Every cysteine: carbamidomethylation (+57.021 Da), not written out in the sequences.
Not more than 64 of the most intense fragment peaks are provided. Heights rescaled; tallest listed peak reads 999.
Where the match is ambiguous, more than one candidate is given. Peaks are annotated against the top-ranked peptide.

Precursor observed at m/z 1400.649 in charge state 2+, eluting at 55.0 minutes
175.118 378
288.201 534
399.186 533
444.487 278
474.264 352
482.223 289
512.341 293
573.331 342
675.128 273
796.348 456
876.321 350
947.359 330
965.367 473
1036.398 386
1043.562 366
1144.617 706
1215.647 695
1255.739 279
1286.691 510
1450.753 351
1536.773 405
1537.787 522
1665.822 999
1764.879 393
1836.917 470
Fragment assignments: y_1+ = 175.118, y_2+ = 288.201, y_4+ = 474.264, y_5+ = 573.331, y_9+ = 1043.562, y_10+ = 1144.617, y_11+ = 1215.647, y_12+ = 1286.691, y_14+ = 1536.773, y_15+ = 1665.822, y_16+ = 1764.879, b_4+ = 399.186, b_9+ = 965.367, b_10+ = 1036.398, b_5-CH4SO+ = 482.223, b_8-H2O+ = 876.321, b_9-H2O+ = 947.359, y_14+ 13C = 1537.787
Peptide candidates:
* (+26.02)-TVGDM(+15.99)SCTAAVESYAATIEEVVGEIR (highly likely)
Modifications: an acetaldehyde adduct on the N-terminus and oxidation on M5; Matched intensity: 78%; Cleavages seen: 13 of 25; From protein: Sulfate adenylyltransferase subunit 2 (Fjoh_1502, A5FJT4); Species: Flavobacterium johnsoniae; Precursor neutral mass: 2799.283 Da; Residues whose order the peaks leave open: T1-D4, M5-A9, S13-Y14, I18-V21, G23-E24

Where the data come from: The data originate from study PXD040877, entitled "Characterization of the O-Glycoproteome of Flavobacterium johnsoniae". The biological source of the sample is Flavobacterium johnsoniae UW101. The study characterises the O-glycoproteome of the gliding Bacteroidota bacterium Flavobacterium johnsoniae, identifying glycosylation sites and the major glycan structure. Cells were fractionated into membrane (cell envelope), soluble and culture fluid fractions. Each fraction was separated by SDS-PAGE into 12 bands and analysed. Sample details: strain: UW101; material: soluble fraction; extract: SDS-PAGE gel bands, trypsin digest. Cleavage enzyme: trypsin. Analysis was carried out on Orbitrap Fusion Lumos.